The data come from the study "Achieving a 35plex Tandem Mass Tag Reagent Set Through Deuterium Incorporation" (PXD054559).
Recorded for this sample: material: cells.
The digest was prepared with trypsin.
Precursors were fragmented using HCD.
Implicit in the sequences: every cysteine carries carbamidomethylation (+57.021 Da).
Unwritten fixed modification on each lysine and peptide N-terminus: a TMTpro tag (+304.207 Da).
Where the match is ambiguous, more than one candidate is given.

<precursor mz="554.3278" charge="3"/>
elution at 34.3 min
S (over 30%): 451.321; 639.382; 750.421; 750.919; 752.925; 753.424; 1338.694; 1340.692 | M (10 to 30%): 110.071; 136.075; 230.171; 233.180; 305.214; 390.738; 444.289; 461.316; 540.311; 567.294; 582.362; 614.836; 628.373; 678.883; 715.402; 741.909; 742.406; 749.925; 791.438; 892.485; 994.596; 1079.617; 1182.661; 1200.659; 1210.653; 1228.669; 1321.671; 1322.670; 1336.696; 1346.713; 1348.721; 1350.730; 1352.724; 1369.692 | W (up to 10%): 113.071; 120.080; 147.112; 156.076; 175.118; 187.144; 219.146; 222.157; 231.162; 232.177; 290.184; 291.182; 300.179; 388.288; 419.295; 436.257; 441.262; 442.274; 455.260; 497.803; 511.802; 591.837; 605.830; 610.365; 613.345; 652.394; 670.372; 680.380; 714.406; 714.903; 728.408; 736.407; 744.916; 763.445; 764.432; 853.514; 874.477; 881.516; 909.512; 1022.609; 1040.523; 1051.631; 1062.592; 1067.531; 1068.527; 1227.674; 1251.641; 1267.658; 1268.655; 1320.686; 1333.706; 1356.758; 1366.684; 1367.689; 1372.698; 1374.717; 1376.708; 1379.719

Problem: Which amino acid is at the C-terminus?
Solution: Lysine, symbol K.

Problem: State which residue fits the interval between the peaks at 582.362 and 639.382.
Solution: A gap of 57.020 fits glycine (G), residue mass 57.021.

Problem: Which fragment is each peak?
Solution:
y1	451.321
y2	582.362
y3	639.382
y5	853.514
y8	1200.659
b1	461.316
b1^2+	231.162
b5	909.512
b5^2+	455.260
b6^2+	511.802
b7	1079.617
b7^2+	540.311
b8	1210.653
b8^2+	605.830
y8-H2O	1182.661
b3-NH3	628.373
b4-NH3	791.438
b5-NH3	892.485
b7-NH3	1062.592
a5	881.516
imm. Y	136.075
cleaved tag	305.214

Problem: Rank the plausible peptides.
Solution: RPSYTLGMK (99%)